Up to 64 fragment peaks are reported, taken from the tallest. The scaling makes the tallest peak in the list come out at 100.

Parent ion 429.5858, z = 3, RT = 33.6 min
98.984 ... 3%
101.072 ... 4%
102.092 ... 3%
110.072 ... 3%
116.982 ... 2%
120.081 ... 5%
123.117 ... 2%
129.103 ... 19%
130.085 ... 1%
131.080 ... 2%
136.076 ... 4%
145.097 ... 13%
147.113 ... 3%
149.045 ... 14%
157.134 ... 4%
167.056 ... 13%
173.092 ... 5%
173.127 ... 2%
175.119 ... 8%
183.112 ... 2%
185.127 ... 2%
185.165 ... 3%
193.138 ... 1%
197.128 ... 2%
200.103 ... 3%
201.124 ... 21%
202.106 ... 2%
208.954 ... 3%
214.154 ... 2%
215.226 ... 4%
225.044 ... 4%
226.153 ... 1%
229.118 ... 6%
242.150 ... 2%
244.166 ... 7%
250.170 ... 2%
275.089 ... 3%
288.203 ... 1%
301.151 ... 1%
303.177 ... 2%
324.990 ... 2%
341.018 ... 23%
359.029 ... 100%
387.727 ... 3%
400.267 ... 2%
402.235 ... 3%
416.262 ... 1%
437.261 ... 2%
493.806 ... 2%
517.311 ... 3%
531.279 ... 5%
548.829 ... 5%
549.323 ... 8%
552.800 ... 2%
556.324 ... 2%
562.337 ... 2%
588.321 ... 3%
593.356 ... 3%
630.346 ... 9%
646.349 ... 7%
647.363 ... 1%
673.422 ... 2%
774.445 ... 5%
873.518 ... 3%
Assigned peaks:
immonium Q: 101.07
a2: 145.10
b2: 173.09
y1: 175.12
b3: 301.15
y2: 303.18
y6++: 387.73
y3: 416.26
y7++: 437.26
y8++: 493.81
y4: 517.31
y9-H2O++: 548.83
y9-NH3++: 549.32
y10++: 593.36
y5: 646.35
y6: 774.45
y7: 873.52
Best hit: TAQLVKETLQR
Confidence: confident, 99%
Chemical formula: C55H99N17O18 | Calculated mass: 1285.7354 Da | Mass error: +0.1 ppm | Intensity explained: 20% | Bonds covered: 10 of 10 | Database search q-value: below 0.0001 | Protein: ATP synthase subunit beta, chloroplastic (atpB, D1J7B4)

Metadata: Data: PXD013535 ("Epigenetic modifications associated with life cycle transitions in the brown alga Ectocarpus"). The material is from Ectocarpus siliculosus. Sample conditions: strain: Ec32; material: histones from isolated nuclei; extract: acid-extracted histones, SDS-PAGE gel band, protease digest. Cleavage enzyme: trypsin. Recorded with HCD fragmentation (instrument: Q Exactive HF-X).